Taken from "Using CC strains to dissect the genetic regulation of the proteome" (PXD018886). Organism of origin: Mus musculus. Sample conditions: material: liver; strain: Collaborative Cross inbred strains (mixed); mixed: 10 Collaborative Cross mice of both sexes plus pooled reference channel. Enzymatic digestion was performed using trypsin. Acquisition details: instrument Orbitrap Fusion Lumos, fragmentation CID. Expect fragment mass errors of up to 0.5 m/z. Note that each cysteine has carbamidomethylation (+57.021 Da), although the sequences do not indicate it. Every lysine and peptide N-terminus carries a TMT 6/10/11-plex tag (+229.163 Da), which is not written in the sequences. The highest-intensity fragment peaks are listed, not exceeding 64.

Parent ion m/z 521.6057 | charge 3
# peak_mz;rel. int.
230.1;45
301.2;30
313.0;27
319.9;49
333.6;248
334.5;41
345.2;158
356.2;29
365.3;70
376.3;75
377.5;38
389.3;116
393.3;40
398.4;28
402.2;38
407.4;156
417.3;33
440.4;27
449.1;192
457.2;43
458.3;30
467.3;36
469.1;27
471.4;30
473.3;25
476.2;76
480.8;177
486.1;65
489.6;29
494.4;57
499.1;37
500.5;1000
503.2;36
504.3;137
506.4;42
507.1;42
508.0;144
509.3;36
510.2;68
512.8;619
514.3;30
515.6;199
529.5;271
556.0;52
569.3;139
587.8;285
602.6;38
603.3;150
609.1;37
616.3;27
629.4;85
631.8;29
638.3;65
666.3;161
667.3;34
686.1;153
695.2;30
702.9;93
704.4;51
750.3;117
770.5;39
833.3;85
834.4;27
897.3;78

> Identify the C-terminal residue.
Arginine (R)

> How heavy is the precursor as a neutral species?
The calculation (m/z − 1.00728) × 3 returns 1561.795 Da.

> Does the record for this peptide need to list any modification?
Yes, namely oxidation on M6.

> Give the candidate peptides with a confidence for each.
1) APMHFM[Oxidation]VDTLR	99%

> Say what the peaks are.
301.2: b1; 333.6: b4++; 389.3: y3; 407.4: b5++; 449.1: y7++; 480.8: b6++; 504.3: y4; 515.6: p-H2O+++; 529.5: b3; 587.8: b8++; 603.3: y5; 629.4: b9-H2O++; 631.8: y10++; 666.3: b4; 667.3: b4 M+1; 750.3: y6; 897.3: y7

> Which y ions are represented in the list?
y3, y4, y5, y6, y7 and y10.